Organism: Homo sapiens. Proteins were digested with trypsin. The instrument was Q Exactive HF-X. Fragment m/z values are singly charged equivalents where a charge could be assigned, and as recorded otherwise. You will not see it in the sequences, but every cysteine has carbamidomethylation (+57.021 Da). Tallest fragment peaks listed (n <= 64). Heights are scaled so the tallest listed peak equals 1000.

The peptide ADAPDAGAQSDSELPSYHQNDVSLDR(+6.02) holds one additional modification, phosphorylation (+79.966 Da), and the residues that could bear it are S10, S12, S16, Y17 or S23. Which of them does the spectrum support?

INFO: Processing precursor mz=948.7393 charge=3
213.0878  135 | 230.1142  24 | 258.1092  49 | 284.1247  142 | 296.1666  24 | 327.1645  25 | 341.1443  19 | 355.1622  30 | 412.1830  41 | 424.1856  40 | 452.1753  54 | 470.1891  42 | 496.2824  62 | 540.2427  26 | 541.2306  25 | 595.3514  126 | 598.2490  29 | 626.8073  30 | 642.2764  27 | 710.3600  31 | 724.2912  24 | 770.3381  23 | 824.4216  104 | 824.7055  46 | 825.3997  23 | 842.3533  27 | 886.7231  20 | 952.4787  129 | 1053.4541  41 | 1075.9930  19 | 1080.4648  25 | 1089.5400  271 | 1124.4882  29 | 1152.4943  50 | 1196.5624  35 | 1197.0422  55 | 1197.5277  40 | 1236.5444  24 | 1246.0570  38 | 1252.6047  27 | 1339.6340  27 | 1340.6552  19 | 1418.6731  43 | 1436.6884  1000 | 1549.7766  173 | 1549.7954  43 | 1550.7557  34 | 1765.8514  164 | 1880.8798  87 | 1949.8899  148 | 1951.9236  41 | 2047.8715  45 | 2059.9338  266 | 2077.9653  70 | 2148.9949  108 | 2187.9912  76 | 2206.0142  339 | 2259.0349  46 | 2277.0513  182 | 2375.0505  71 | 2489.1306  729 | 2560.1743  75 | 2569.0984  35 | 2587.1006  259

Judged by y15 at 1765.8514 and y16 at 1880.8798, the fit is to S10 and not to S12. The fragment evidence, y12 at 1436.6884, y13 at 1549.7766 and y15 at 1765.8514, agrees with S10 but not with S16. It is S10, and not Y17, that fits y12 at 1436.6884, y13 at 1549.7766 and y15 at 1765.8514. S10 is the site: ADAPDAGAQS(+79.97)DSELPSYHQNDVSLDR(+6.02).

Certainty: good
Also possible: ADAPDAGAQSDS(+79.97)ELPSYHQNDVSLDR(+6.02) (speculative)
Peaks accounted for (first sequence):
213.0878: PD internal
230.1142: a3
258.1092: b3
284.1247: DAP internal
296.1666: y2
327.1645: a4
341.1443: PDAG internal
355.1622: b4
412.1830: PDAGA internal
452.1753: b5-H2O
470.1891: b5
496.2824: y4
540.2427: PDAGAQ internal
541.2306: b6
595.3514: y5
598.2490: b7
626.8073: y10^2
824.4216: y7
886.7231: y24^3
952.4787: y8
1089.5400: y9
1152.4943: y20^2
1252.6047: y10
1339.6340: y11
1418.6731: y12-H2O
1436.6884: y12
1549.7766: y13
1765.8514: y15
1880.8798: y16
1949.8899: y17-H3PO4
2047.8715: y17
2077.9653: y18-H3PO4
2148.9949: y19-H3PO4
2206.0142: y20-H3PO4
2277.0513: y21-H3PO4
2489.1306: y23-H3PO4
2560.1743: y24-H3PO4
2569.0984: y23-H2O
2587.1006: y23